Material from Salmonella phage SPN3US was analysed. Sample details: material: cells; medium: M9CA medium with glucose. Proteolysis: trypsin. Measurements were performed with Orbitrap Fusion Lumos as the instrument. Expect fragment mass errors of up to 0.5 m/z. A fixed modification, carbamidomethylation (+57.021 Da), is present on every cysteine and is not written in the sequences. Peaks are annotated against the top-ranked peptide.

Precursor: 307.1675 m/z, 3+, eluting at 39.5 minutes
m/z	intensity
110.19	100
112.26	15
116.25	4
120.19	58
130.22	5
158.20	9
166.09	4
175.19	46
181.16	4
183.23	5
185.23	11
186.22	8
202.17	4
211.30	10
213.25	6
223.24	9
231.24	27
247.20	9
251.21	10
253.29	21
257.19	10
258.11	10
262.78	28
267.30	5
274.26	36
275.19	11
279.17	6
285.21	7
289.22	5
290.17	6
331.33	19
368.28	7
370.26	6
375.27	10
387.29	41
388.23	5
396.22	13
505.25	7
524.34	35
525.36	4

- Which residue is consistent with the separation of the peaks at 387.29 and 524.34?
  The spacing comes out at 137.05. That corresponds to histidine (H), residue mass 137.06.

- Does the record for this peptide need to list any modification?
  Yes, namely cyclisation to pyroglutamate on the N-terminus.

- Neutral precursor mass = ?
  (m/z − 1.00728) × 3 = 918.481 Da.

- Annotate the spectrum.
  y_1 +R at 175.19, y_2 +V at 274.26, y_3 +L at 387.29, y_4 +H at 524.34, y_4^2+ at 262.78, y_5^2+ +H at 331.33, b_3 +(pyro)-QFH at 396.22, b_4^2+ +H at 267.30, y_2-17 at 257.19, y_3-17 at 370.26, a_2 at 231.24, a_3 at 368.28, immonium H at 110.19, immonium F at 120.19, y_3 isotope at 388.23, y_4 isotope at 525.36

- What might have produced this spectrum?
    (pyro)-QFHHLVR (99%)

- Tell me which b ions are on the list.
  b3 and b4.